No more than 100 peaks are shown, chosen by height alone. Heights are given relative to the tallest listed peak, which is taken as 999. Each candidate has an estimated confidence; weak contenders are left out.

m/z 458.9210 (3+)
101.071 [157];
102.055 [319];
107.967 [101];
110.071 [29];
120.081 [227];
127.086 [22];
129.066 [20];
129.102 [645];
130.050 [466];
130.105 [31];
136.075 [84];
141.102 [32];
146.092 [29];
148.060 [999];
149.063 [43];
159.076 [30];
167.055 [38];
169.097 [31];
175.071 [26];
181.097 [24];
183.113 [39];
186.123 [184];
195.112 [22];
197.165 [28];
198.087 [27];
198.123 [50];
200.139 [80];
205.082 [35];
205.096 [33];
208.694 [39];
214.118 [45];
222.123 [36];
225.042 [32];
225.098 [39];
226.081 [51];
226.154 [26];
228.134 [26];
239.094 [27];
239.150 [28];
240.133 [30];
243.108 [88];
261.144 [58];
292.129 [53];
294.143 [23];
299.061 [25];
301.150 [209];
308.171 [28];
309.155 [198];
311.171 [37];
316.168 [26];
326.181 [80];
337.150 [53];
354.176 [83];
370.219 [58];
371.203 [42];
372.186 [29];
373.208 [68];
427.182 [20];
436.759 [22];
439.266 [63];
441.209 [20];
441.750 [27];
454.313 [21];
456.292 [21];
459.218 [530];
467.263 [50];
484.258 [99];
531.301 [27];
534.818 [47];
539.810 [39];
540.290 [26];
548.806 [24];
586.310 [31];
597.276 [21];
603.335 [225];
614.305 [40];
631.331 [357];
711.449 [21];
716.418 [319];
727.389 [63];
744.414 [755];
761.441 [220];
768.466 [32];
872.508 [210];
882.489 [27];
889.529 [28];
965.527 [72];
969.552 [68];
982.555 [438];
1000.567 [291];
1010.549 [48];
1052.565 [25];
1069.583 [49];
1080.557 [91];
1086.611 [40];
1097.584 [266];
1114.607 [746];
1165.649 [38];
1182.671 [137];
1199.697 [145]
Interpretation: NVRNFLKQNIE
Confidence in the match: 99%
Formula: C60H99N19O18
Theoretical neutral mass: 1373.7415 Da
Share of listed intensity explained: 60%
Observed mass: 1373.741 Da
Residues whose order the peaks leave open: N1-V2
Peaks accounted for:
imm. Q	101.071
imm. E	102.055
imm. F	120.081
y1-H2O	130.050
y1	148.060
y1 isotope	149.063
a2	186.123
internal NI-CO	200.139
b2	214.118
internal NI	228.134
internal QN	243.108
y2	261.144
b5 2+	316.168
b3	370.219
internal KQN	371.203
b7 2+	436.759
b4	484.258
internal RNFL	531.301
b9-H2O 2+	548.806
a5	603.335
b5-NH3	614.305
b5	631.331
a6	716.418
b6-NH3	727.389
b6	744.414
b7	872.508
b8-H2O	982.555
b8	1000.567
a9	1086.611
b9-NH3	1097.584
b9	1114.607

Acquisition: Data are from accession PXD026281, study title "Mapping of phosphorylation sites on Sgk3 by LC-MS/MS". Source organism: Homo sapiens. Sample details: strain: HEK 293T cells (expression host); material: purified recombinant Sgk3 protein; extract: GluC digest. Cleavage enzyme: Glu-C. Spectra were acquired on Q Exactive. The software merged each recognised isotope cluster into one peak at charge 1.